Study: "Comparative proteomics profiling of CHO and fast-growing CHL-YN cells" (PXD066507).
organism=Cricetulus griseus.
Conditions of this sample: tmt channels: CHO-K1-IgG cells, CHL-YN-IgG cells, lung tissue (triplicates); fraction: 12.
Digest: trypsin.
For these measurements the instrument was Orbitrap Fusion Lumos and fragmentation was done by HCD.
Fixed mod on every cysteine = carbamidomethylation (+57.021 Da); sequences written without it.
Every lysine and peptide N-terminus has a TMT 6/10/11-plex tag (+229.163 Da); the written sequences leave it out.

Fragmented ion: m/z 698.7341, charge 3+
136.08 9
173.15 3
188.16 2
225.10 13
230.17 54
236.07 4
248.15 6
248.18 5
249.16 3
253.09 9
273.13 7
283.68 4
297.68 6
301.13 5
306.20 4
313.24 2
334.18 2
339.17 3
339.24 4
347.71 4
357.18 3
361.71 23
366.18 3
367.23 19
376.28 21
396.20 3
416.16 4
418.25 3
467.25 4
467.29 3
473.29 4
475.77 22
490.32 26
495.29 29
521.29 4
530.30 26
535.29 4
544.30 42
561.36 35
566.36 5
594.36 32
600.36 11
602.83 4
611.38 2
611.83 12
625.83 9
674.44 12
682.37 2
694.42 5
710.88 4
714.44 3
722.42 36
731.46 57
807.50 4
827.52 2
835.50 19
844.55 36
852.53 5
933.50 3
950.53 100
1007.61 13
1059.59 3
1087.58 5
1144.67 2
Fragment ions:
mz,ion
376.28,y1
490.32,y2
561.36,y3
674.44,y4
731.46,y5
844.55,y6
1007.61,y7
1144.67,y8
367.23,b1
495.29,b2
248.15,b2 2+
594.36,b3
297.68,b3 2+
722.42,b4
361.71,b4 2+
835.50,b5
418.25,b5 2+
950.53,b6
475.77,b6 2+
1087.58,b7
544.30,b7 2+
625.83,b8 2+
682.37,b9 2+
710.88,b10 2+
473.29,y2-NH3
714.44,y5-NH3
827.52,y6-NH3
933.50,b6-NH3
467.25,b6-NH3 2+
535.29,b7-H2O 2+
339.24,a1
467.29,a2
566.36,a3
694.42,a4
807.50,a5
1059.59,a7
225.10,int. DH-CO
253.09,int. DH
273.13,int. HY-CO
301.13,int. HY
334.18,int. YLG
357.18,int. QID
366.18,int. IDH
416.16,int. DHY
136.08,immonium Y
230.17,tag ion
Top candidate: HQVQIDHYLGLANK
P(correct): 0.99
Molecular formula: C89[13C]8H154N24[15N]2O25
Theoretical neutral mass: 2093.1788 Da
Precursor mass error: +0.8 ppm
Backbone bonds with an ion: 13 of 13